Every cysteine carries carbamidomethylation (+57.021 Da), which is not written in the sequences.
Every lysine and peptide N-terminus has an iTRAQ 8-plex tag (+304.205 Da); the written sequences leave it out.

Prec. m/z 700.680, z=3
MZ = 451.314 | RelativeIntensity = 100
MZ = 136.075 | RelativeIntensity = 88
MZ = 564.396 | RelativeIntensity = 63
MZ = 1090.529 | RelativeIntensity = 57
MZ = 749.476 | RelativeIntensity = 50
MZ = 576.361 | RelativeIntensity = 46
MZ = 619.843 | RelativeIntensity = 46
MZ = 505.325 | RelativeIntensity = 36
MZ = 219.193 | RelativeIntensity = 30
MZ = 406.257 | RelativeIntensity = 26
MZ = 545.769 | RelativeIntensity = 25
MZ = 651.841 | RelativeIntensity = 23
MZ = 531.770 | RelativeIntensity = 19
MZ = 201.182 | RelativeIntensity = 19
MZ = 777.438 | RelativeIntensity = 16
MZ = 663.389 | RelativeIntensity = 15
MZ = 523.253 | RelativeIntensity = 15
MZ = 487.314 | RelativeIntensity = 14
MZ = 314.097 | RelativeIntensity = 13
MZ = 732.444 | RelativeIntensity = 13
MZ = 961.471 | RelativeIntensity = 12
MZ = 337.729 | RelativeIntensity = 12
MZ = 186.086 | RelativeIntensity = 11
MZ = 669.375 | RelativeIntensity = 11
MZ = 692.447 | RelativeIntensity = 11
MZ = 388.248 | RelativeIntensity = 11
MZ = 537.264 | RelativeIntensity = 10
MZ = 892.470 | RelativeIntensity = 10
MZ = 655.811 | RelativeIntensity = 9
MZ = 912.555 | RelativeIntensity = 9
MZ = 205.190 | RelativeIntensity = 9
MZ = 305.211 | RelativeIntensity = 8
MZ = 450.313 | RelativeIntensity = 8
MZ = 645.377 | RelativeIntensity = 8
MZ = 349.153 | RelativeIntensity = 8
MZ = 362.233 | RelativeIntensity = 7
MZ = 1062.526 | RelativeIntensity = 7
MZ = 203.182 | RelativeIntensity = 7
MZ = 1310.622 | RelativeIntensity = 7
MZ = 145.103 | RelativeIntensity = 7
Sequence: TVASNDS[+79.9663]EYGQLK (90%)
Modified residues: phosphorylation on S7
Molecular formula: C73[13C]14H143N22[15N]2O33P
Observed mass: 2099.018 Da
Order not fixed by the main ion series: S7-Y9
Fragment ions: 451.314 = y1; 564.396 = y2; 692.447 = y3; 749.476 = y4; 406.257 = b1; 505.325 = b2; 576.361 = b3; 663.389 = b4; 777.438 = b5; 892.470 = b6; 732.444 = y4-NH3; 487.314 = b2-H2O; 645.377 = b4-H2O; 961.471 = b7-H3PO4; 1090.529 = b8-H3PO4; 1310.622 = b10-H3PO4; 186.086 = internal-GQ; 349.153 = internal-YGQ; 136.075 = immonium Y; 305.211 = tag ion

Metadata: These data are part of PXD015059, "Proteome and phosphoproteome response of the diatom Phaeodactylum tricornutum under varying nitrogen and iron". The sample material stems from Phaeodactylum tricornutum. The sample: material: cells; fraction: fraction 2. The mass spectrometer was LTQ Orbitrap Velos.